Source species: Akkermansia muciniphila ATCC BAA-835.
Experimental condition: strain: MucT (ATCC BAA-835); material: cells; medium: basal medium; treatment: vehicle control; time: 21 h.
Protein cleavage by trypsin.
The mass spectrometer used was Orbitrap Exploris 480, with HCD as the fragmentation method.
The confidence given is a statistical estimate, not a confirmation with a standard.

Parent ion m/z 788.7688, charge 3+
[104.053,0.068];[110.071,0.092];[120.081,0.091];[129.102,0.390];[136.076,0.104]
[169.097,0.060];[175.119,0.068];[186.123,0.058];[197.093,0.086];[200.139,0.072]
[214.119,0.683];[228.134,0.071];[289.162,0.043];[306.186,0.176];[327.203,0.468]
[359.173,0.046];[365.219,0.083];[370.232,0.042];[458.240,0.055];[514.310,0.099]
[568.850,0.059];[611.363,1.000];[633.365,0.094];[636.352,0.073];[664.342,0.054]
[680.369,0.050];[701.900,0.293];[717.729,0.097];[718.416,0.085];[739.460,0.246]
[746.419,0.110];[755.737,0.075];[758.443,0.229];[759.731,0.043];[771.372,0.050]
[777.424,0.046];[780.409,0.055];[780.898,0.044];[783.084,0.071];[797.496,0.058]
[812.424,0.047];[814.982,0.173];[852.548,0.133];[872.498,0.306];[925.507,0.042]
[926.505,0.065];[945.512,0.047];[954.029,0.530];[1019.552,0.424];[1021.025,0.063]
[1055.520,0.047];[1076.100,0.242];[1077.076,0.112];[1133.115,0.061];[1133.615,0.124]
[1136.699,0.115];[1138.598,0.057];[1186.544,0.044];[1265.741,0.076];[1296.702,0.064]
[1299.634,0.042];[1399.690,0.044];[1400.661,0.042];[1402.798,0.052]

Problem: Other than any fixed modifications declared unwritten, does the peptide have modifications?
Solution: No reportable modification.

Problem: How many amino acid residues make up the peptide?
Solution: Number of residues: 21.

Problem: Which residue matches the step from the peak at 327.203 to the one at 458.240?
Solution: gap=131.037; residue=methionine (M); residue mass=131.040

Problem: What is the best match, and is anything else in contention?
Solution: VNLMYDILHEGNIIKPPKGGR
Probability: 0.99

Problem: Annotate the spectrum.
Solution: 175.119 -> y1 +R | 289.162 -> y3 +GG | 514.310 -> y5 +PK | 611.363 -> y6 +P | 306.186 -> y6(2+) | 739.460 -> y7 +K | 370.232 -> y7(2+) | 852.548 -> y8 +I | 1136.699 -> y11 +GNI | 568.850 -> y11(2+) | 1265.741 -> y12 +E | 633.365 -> y12(2+) | 1402.798 -> y13 +H | 701.900 -> y13(2+) | 758.443 -> y14(2+) +L | 814.982 -> y15(2+) +I | 872.498 -> y16(2+) +D | 954.029 -> y17(2+) +Y | 1019.552 -> y18(2+) +M | 1076.100 -> y19(2+) +L | 717.729 -> y19(3+) | 1133.115 -> y20(2+) +N | 214.119 -> b2 +VN | 327.203 -> b3 +L | 458.240 -> b4 +M | 945.512 -> y17-17(2+) | 197.093 -> b2-17 | 186.123 -> a2 | 200.139 -> int. NL-28 | 228.134 -> int. NL | 359.173 -> int. NLM | 104.053 -> immonium M | 110.071 -> immonium H | 136.076 -> immonium Y | 1133.615 -> y20(2+) isotope